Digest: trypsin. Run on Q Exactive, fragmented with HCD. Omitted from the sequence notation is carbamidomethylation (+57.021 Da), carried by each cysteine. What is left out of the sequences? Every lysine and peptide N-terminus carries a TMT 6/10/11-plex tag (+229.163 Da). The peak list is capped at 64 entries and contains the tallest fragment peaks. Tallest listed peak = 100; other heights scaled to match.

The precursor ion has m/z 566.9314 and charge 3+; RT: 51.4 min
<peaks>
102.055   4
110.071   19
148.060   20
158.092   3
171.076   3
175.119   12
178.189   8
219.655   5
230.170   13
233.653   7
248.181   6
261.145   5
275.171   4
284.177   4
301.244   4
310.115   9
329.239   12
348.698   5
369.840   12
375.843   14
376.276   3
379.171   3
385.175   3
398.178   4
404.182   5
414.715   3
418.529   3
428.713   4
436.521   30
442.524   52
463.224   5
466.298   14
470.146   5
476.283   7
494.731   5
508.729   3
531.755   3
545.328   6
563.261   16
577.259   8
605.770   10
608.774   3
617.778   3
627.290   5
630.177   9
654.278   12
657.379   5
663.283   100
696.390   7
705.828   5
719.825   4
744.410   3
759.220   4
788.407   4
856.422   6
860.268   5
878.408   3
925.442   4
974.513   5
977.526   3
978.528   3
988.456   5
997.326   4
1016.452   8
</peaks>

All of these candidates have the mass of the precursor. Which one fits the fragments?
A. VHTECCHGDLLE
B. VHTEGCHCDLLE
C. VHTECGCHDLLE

VHTECCHGDLLE, option A. For the b and y ions, the match counts are 16 for A, 11 for B and 13 for C.

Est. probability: 99%
Labelled peaks: {"663.283": "b_9++", "148.060": "y_1", "110.071": "immonium H", "466.298": "b_2", "230.170": "intact tag", "329.239": "b_1", "654.278": "b_9-H2O++", "605.770": "b_8++", "310.115": "internal HGD", "577.259": "b_7++", "1016.452": "b_6", "696.390": "b_4", "233.653": "b_2++", "856.422": "b_5", "261.145": "y_2", "988.456": "a_6", "470.146": "internal CHGD", "348.698": "b_4++", "102.055": "immonium E", "301.244": "a_1", "428.713": "b_5++", "284.177": "b_3++", "275.171": "b_3-H2O++", "719.825": "b_10++", "508.729": "b_6++"}